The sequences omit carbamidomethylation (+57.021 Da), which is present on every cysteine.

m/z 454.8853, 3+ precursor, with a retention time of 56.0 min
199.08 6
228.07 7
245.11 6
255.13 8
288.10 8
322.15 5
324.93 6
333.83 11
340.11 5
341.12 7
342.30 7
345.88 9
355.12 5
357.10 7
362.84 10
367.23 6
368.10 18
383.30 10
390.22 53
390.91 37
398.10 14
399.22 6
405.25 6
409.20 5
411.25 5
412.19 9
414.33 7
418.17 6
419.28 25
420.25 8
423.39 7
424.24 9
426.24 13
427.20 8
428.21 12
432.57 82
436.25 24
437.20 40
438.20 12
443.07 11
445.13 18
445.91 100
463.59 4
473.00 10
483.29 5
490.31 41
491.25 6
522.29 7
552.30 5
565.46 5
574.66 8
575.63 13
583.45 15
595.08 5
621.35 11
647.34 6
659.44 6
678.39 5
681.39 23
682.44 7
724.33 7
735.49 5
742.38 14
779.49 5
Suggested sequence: HFQAGGSGMAMLR
Conf.: 0.99
Lower-ranked matches: none in contention
PTMs: none
Chemical formula: C57H91N19O16S2
Monoisotopic mass: 1361.6333 Da
Precursor error: +0.6 ppm
Share of listed intensity explained: 24%
Cleavages seen: 7 of 12
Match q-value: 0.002
Source protein: Thiol-disulfide isomerase/thioredoxin (HNR31_002183, A0A7W0BZA5)
Protein positions: 125-137
Species: Thermaerobacillus caldiproteolyticus
Precursor neutral mass: 1361.634 Da
Residues the ladder does not order: H1-G5, L12-R13
Matched peaks:
288.10 → y2
362.84 → b8-H2O(2+)
383.30 → y7(2+)
412.19 → y8(2+)
419.28 → y3
420.25 → y3 M+1
428.21 → b9-H2O(2+)
437.20 → b9(2+)
473.00 → b10(2+)
490.31 → y4
491.25 → y4 M+1
621.35 → y5
678.39 → y6
742.38 → b8

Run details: The sample was taken from Thermaerobacillus caldiproteolyticus. Conditions of this sample: strain: 1A02591; material: culture supernatant (secretome); medium: casein medium (0.3% casein, 0.2% yeast extract, artificial seawater, pH 7.5); time: 12 h growth at 55°C; extract: TCA/acetone precipitated proteins, trypsin digest; genome: JAEILW000000000. Protease: trypsin. These are CID spectra acquired on LTQ Orbitrap Elite. Fragment masses are of low resolution, good to about 0.5 m/z.